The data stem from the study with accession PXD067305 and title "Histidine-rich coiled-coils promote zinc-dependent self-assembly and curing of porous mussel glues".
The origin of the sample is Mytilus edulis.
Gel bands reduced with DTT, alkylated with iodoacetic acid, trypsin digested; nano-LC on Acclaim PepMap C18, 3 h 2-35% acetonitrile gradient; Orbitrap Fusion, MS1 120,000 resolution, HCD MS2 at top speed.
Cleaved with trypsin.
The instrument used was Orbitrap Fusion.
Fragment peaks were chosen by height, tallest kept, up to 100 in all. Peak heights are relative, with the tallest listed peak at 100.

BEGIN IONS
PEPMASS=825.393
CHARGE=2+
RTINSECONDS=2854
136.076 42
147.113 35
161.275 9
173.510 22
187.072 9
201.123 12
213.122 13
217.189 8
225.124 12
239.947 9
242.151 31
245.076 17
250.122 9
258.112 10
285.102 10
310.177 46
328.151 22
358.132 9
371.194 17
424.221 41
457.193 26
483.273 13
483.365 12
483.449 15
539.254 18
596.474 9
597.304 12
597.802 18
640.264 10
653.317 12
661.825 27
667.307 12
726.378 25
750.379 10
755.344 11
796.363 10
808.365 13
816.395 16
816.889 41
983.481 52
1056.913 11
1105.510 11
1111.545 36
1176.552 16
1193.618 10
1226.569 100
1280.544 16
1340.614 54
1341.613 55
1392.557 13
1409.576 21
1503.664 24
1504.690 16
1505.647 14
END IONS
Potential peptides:
* [Formyl]-LADELRQEQDNYK (probable)
Modifications: formylation on the N-terminus
Chemical formula: C69H108N20O27
Calculated monoisotopic mass: 1648.7693 Da
Share of listed intensity explained: 68%
Protein: Paramyosin (MEDL_24660, A0A8S3RM96)
Position in protein: 692-704
Organism: Mytilus edulis
Precursor neutral mass: 1648.771 Da
Residues the ladder does not order: L1-A2, L5-R6, Q7-E8
Peak assignments: 1226.57 -> b10, 1341.61 -> b11 isotope, 1340.61 -> b11, 983.48 -> b8, 310.18 -> y2, 136.08 -> immonium Y, 424.22 -> y3, 816.89 -> precursor-NH3++, 1111.55 -> b9, 147.11 -> y1, 661.83 -> y10++, 457.19 -> b4, 726.38 -> b6, 1503.66 -> b12, 328.15 -> b3, 539.25 -> y4, 597.80 -> y9++ isotope, 245.08 -> internal-DE, 1176.55 -> y9-NH3, 816.40 -> precursor-H2O++, 213.12 -> b2, 667.31 -> y5, 597.30 -> y9++, 653.32 -> y10-NH3++, 258.11 -> internal-QE, 187.07 -> internal-AD